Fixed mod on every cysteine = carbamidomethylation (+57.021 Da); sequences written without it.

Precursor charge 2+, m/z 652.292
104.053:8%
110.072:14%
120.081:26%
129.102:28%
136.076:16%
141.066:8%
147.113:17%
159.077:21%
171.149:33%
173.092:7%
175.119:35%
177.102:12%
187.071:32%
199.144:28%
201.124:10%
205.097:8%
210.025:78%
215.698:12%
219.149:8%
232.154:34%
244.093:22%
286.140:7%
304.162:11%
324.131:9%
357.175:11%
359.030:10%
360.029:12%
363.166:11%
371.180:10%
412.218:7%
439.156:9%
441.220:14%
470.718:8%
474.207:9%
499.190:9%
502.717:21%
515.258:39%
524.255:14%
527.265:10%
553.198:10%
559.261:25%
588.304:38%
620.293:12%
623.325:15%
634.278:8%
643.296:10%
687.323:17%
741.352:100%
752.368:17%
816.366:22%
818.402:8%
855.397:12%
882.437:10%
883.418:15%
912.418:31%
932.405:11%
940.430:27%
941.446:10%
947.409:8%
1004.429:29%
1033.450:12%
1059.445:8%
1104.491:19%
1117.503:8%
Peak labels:
m/z 175.119: y(1)
m/z 304.162: y(2)
m/z 441.220: y(3)
m/z 687.323: y(5)
m/z 816.366: y(6)
m/z 947.409: y(7)
m/z 474.207: y(7)(2+)
m/z 1004.429: y(8)
m/z 502.717: y(8)(2+)
m/z 1117.503: y(9)
m/z 559.261: y(9)(2+)
m/z 187.071: b(2)
m/z 357.175: b(4)
m/z 524.255: y(4)-CH4SO
m/z 623.325: y(5)-CH4SO
m/z 752.368: y(6)-CH4SO
m/z 940.430: y(8)-CH4SO
m/z 470.718: y(8)-CH4SO(2+)
m/z 527.265: y(9)-CH4SO(2+)
m/z 159.077: a(2)
m/z 620.293: precursor-CH4SO(2+)
m/z 286.140: internal DLG
m/z 104.053: Imm-M
m/z 110.072: Imm-H
Rank 1: ADLGMEVM[Oxidation]HER (near certain)
PTMs: oxidation on M8
Formula: C52H86N16O19S2
Calculated mass: 1302.5697 Da
Order not fixed by the main ion series: A1-D2, V7-M8

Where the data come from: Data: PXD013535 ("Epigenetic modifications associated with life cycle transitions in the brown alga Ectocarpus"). The sample material stems from Ectocarpus siliculosus. The sample: strain: Ec32; material: histones from isolated nuclei; extract: acid-extracted histones, SDS-PAGE gel band, protease digest. The protein sample was treated with trypsin for digestion. Tandem mass spectra were obtained on Q Exactive HF-X by means of HCD fragmentation.